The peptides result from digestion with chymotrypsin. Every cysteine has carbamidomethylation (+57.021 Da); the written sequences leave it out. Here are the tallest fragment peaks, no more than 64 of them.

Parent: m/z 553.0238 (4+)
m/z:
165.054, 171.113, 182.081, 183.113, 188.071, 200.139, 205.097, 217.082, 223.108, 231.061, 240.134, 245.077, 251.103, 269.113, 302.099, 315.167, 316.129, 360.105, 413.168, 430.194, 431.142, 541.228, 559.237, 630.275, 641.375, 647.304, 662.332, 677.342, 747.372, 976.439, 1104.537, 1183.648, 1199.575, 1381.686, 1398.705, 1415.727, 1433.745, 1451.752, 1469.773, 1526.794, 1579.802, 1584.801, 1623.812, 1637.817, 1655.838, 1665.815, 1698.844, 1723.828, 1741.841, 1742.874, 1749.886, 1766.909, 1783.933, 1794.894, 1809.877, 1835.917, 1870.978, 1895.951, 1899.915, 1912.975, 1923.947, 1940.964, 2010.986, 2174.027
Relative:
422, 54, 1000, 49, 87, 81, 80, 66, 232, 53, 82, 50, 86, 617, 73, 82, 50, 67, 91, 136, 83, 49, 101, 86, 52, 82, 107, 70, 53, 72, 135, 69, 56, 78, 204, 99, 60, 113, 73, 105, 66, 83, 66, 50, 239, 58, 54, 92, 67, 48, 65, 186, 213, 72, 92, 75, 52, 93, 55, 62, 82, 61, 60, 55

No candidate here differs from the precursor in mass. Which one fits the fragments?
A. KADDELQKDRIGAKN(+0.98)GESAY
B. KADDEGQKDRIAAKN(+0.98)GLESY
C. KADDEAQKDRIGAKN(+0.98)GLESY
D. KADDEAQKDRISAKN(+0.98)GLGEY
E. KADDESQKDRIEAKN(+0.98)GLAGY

KADDEAQKDRIGAKN(+0.98)GLESY, labeled C.

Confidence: 90%
Annotated peaks:
| m/z | ion |
|---|---|
| 171.113 | internal IG |
| 182.081 | y1 |
| 183.113 | b2-NH3 |
| 200.139 | b2 |
| 217.082 | internal ES |
| 231.061 | internal DD |
| 245.077 | internal DE |
| 251.103 | y2-H2O |
| 269.113 | y2 |
| 302.099 | internal ADD |
| 315.167 | b3 |
| 360.105 | internal DDE |
| 413.168 | b4-NH3 |
| 430.194 | b4 |
| 431.142 | internal ADDE |
| 541.228 | b5-H2O |
| 559.237 | b5 |
| 630.275 | b6 |
| 662.332 | y12^2 |
| 1398.705 | b13 |
| 1433.745 | y13-H2O |
| 1451.752 | y13 |
| 1526.794 | b14 |
| 1579.802 | y14 |
| 1623.812 | b15-H2O |
| 1698.844 | b16 |
| 1794.894 | b17-NH3 |
| 1912.975 | a18 |
| 1923.947 | b18-NH3 |
| 1940.964 | b18 |
| 2010.986 | b19-NH3 |